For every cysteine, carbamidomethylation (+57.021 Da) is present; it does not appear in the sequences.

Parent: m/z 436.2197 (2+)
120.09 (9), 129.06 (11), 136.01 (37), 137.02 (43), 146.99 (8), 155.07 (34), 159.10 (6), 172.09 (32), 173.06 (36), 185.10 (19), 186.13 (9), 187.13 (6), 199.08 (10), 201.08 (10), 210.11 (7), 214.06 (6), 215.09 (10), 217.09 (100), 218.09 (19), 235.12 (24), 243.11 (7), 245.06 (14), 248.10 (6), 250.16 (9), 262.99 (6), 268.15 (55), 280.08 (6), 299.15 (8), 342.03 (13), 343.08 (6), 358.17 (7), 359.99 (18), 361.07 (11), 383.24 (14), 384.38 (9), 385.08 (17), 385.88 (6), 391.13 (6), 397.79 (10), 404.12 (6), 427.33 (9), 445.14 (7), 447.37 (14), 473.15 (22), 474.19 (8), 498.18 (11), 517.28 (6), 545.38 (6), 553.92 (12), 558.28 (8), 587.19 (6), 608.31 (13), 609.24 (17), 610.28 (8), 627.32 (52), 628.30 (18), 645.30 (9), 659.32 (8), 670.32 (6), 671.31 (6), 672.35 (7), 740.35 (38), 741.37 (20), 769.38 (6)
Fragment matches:
a2: 217.09
y2: 268.15
y5: 627.32
y1-H2O: 137.02
y6: 740.35
y1: 155.07
y6 M+1: 741.37
y5 M+1: 628.30
y5-H2O: 609.24
y3: 383.24
b2: 245.06
y4: 498.18
y2-H2O: 250.16
prec-H2O^2+: 427.33
b5-NH3: 587.19
Peptide call: MLEDDIK(+8) 0.99
Mods: a heavy SILAC label on K7
Elemental formula: C30[13C]6H62N6[15N]2O14S
Monoisotopic mass: 870.4248 Da
From protein: Translation initiation factor RLI1 (RLI1, Q03195)
Location: 159-165
Species: Saccharomyces cerevisiae
Measured neutral mass: 870.425 Da
Residues the ladder does not order: none

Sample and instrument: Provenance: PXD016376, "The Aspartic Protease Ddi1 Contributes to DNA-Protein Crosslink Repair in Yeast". The biological source of the sample is Saccharomyces cerevisiae. Recorded for this sample: material: chromatin fraction. Digest: trypsin. Note that the data were acquired on Orbitrap Fusion with HCD fragmentation. The fragment scans are low resolution (about ±0.5 m/z).